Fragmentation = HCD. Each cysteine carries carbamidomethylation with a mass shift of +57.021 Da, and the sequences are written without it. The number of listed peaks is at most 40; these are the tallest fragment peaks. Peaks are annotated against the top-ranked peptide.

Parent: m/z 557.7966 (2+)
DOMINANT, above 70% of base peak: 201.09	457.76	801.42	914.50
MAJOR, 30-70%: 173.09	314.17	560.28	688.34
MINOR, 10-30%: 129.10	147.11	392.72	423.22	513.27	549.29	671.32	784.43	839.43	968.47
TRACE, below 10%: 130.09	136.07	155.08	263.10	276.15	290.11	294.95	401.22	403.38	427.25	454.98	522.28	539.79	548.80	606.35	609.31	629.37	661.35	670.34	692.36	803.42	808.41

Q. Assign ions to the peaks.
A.
147.11	y1 +K
276.15	y2 +E
423.22	y3 +F
560.28	y4 +H
688.34	y5 +Q
801.42	y6 +L
401.22	y6^2
914.50	y7 +L
457.76	y7^2
522.28	y8^2 +E
201.09	b2 +AE
314.17	b3 +L
427.25	b4 +L
839.43	b7 +QHF
968.47	b8 +E
129.10	y1-H2O
130.09	y1-NH3
671.32	y5-NH3
513.27	y8-H2O^2
173.09	a2

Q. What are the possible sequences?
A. AELLQHFEK
Probability: 99%
Runners-up: nothing close